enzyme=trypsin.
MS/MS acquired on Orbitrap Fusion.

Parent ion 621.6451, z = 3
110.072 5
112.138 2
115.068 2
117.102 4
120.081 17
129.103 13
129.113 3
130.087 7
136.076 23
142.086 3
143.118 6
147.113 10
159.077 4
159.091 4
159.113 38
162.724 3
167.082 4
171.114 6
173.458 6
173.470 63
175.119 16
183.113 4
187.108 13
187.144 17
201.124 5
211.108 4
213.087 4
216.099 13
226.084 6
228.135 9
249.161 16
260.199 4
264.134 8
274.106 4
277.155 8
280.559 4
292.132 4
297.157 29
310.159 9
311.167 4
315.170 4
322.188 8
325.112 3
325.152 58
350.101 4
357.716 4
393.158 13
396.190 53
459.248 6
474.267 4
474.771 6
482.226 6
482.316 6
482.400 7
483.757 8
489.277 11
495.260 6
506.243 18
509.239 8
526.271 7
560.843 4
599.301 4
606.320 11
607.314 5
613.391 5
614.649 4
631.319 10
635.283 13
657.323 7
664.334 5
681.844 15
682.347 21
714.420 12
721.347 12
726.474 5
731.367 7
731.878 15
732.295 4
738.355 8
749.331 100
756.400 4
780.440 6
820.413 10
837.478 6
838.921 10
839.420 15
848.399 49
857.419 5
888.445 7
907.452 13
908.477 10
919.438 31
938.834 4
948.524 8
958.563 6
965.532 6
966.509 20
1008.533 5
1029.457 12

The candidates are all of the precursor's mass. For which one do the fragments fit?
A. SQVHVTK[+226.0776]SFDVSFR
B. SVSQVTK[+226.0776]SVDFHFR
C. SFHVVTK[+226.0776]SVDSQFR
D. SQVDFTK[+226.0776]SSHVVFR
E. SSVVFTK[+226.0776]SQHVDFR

Selected: B, SVSQVTK[+226.0776]SVDFHFR.

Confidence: high
Ions assigned: 159.113 (a2), 682.347 (y9++ isotope), 120.081 (imm(F)), 175.119 (y1), 839.420 (y12++ isotope), 681.844 (y9++), 907.452 (y7), 187.108 (b2), 721.347 (y5), 606.320 (y4), 838.921 (y12++), 820.413 (y6), 631.319 (y8++), 322.188 (y2), 731.367 (y10++), 888.445 (y13++), 459.248 (y3), 110.072 (imm(H)), 129.113 (imm(R))